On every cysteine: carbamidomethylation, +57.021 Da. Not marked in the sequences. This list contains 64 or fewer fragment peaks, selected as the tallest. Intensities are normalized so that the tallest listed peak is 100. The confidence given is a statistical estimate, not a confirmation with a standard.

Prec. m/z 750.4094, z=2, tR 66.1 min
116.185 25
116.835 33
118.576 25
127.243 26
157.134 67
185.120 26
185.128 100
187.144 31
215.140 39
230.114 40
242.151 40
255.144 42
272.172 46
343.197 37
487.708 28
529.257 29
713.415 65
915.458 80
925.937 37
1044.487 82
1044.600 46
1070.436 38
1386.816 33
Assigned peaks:
y2 +PR: 272.172
y6: 713.415
b2 +IA: 185.128
b3 +G: 242.151
b4 +T: 343.197
y2-NH3: 255.144
a2: 157.134
internal-TL-CO: 187.144
internal-TL: 215.140
internal-AGT: 230.114
Proposed sequence: IAGTLESDLTLNPR
Conf.: 90%
Runners-up: none found
Molecular formula: C64H110N18O23
Calculated monoisotopic mass: 1498.7991 Da
Explained intensity: 50%
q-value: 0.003
Precursor neutral mass: 1498.804 Da

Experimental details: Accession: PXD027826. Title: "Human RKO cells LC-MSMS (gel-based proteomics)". The sample: organism: Homo sapiens; strain: RKO; material: cell lysate; treatment: IgG control pull-down; extract: immunoprecipitate, in-gel tryptic digest. Digestion protease: trypsin. Spectra were recorded on LTQ Orbitrap Elite using HCD fragmentation.